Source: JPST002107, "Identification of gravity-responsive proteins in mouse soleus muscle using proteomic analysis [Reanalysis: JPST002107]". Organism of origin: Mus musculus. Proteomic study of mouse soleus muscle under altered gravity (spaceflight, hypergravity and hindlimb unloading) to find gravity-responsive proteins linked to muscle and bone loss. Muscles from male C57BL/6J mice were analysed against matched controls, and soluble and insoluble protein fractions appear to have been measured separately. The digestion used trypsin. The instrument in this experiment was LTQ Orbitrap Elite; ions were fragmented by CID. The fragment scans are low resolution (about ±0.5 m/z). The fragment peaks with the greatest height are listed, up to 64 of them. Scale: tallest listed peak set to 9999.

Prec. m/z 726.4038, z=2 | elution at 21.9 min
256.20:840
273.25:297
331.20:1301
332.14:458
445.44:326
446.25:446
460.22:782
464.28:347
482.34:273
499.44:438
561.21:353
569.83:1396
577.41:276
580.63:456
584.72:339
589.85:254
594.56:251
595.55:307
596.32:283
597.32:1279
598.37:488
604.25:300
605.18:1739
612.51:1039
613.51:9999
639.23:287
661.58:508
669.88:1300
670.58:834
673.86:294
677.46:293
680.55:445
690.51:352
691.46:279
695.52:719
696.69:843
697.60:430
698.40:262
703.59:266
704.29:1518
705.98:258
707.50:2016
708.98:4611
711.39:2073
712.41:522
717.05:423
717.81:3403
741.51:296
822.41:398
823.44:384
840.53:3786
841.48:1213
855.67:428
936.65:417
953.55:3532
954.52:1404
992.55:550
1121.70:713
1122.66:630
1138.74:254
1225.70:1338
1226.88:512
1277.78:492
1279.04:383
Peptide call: IISK[Carbamidomethyl]IENHEGVR
Estimated confidence: 0.90
Other candidates: nothing close
Calculated monoisotopic mass: 1450.7892 Da
Mass error: +2.6 ppm
Cleavages seen: 10 of 11
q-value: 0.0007
Protein's organism: Mus musculus
Neutral mass: 1450.793 Da
Peak identities: 331.20 [y3]; 460.22 [y4]; 597.32 [y5]; 711.39 [y6]; 840.53 [y7]; 953.55 [y8]; 1138.74 [y9]; 569.83 [y9(2+)]; 1225.70 [y10]; 613.51 [y10(2+)]; 669.88 [y11(2+)]; 499.44 [b4]; 612.51 [b5]; 741.51 [b6]; 855.67 [b7]; 992.55 [b8]; 1277.78 [b11]; 256.20 [y2-H2O]; 822.41 [y7-H2O]; 482.34 [b4-NH3]; 594.56 [b5-H2O]; 595.55 [b5-NH3]; 717.81 [precursor-H2O(2+)]; 598.37 [y5+i]; 712.41 [y6+i]; 841.48 [y7+i]; 954.52 [y8+i]; 1226.88 [y10+i]